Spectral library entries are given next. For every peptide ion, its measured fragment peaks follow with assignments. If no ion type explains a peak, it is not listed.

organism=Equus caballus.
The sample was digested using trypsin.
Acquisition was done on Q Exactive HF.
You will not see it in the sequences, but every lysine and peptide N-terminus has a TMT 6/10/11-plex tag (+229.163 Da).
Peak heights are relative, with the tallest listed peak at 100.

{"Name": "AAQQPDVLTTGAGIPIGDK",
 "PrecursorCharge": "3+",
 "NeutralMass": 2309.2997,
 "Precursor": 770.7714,
 "ions": [[159.076,2,"internal TG"],[183.149,19,"internal IP-CO"],[185.092,9,"internal PD-CO"],[211.144,6,"internal IP"],[213.087,22,"internal PD"],[230.114,3,"internal TGA"],[230.170,30,"whole tag"],[287.135,4,"internal TGAG"],[301.208,4,"b1"],[312.155,10,"internal PDV"],[372.244,6,"b2"],[376.276,41,"y1"],[379.734,9,"y5 2+"],[425.239,3,"internal PDVL"],[491.303,7,"y2"],[500.303,19,"b3"],[548.324,38,"y3"],[600.366,5,"a4"],[628.362,58,"b4"],[661.408,13,"y4"],[740.449,3,"y5-H2O"],[758.461,100,"y5"],[840.441,37,"b6"],[911.514,4,"a7"],[928.565,7,"y7"],[939.510,33,"b7"],[1052.594,18,"b8"],[1056.624,3,"y9"],[1153.643,4,"b9"],[1439.767,6,"b13"]]}
Confidence: 99%

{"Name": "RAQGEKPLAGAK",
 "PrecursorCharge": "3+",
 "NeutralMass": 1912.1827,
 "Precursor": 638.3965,
 "ions": [[230.170,100,"whole tag"],[376.276,21,"y1"],[386.271,20,"b1"],[447.312,6,"y2"],[504.334,35,"y3"],[556.335,10,"b6-NH3 2+"],[564.848,27,"b6 2+"],[571.887,13,"y7 2+"],[575.371,32,"y4"],[613.374,6,"b7 2+"],[632.392,19,"precursor-H2O 3+"],[632.727,85,"precursor-NH3 3+"],[655.919,15,"y9-H2O 2+"],[664.918,5,"y9 2+"],[669.916,15,"b8 2+"],[688.454,8,"y5"],[696.922,7,"b9-NH3 2+"],[705.435,18,"b9 2+"],[733.945,8,"b10 2+"],[743.433,8,"a5"],[764.467,18,"y11 2+"],[769.463,6,"b11 2+"],[769.964,7,"b11 2+ isotope"],[771.432,19,"b5"],[785.508,38,"y6"]]}
Confidence: 99%

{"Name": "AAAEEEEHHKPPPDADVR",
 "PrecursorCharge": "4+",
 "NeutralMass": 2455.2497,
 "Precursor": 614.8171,
 "ions": [[110.072,91,"immonium H"],[158.093,5,"y1-NH3"],[175.119,22,"y1"],[213.087,6,"internal PD"],[230.170,91,"whole tag"],[274.187,100,"y2"],[372.243,8,"b2"],[385.195,10,"y7 2+"],[407.191,6,"internal PPPD"],[455.321,6,"internal KP"],[460.251,14,"y4"],[496.204,15,"internal PPDAD"],[530.948,16,"b10 3+"],[548.758,10,"b8 2+"],[572.325,11,"b4"],[593.255,23,"internal PPPDAD"],[612.352,11,"y9 2+"],[672.332,14,"y6"],[701.368,18,"b5"],[769.384,12,"y7"],[795.918,8,"b10 2+"],[796.418,9,"b10 2+ isotope"],[830.408,14,"b6"],[866.437,51,"y8"],[959.453,40,"b7"],[1096.508,16,"b8"]]}
Confidence: 99%